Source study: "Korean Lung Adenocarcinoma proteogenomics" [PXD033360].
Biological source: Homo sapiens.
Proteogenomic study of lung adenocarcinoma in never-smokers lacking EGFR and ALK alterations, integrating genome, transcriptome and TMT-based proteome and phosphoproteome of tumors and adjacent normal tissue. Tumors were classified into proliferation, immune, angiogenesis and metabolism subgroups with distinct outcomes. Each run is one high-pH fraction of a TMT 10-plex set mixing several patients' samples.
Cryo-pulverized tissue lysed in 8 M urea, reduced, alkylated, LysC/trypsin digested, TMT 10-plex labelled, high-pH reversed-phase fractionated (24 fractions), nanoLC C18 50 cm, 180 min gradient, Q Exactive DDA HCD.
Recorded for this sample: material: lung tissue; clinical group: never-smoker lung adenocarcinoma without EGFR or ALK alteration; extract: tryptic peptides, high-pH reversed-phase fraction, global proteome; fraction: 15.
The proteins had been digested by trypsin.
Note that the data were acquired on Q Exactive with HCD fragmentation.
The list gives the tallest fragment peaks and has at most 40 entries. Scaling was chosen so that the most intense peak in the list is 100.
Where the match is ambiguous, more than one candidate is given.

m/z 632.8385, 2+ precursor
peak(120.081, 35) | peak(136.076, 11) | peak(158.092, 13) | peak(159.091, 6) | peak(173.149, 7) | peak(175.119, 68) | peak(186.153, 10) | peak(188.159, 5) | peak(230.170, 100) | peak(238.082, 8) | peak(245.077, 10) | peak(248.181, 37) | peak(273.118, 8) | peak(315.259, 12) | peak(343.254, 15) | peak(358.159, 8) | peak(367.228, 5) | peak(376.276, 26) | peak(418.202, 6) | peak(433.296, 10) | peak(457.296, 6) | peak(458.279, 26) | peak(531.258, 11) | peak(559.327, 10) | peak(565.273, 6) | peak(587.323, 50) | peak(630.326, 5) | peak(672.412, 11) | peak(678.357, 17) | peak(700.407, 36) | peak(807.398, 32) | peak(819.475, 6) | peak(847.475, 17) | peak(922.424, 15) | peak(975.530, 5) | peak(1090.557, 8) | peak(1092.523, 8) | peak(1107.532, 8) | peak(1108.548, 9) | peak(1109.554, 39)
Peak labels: y1 175.119, y3 418.202, y4 565.273, y5 678.357, y6 807.398, y7 922.424, b1 343.254, b2 458.279, b3 587.323, b4 700.407, b5 847.475, b6 975.530, b7 1090.557, y1-NH3 158.092, y2-NH3 273.118, a1 315.259, a3 559.327, a4 672.412, a5 819.475, DE internal 245.077, DEL internal 358.159, F immonium 120.081, cleaved tag 230.170
Best match: (+229.16)-IDELFQDR 99%
Modified residues: a TMT 6/10/11-plex tag on the N-terminus | Elemental formula: C53[13C]4H90N13[15N]O18 | Precursor error: -3.0 ppm | Explained intensity: 71% | Cleavages seen: 7 of 7 | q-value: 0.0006 | Source protein: Clusterin (CLU, P10909) | Residues: 187-194 | Taxon: Homo sapiens | Specificity: one end was not made by the enzyme | Residues whose order the peaks leave open: none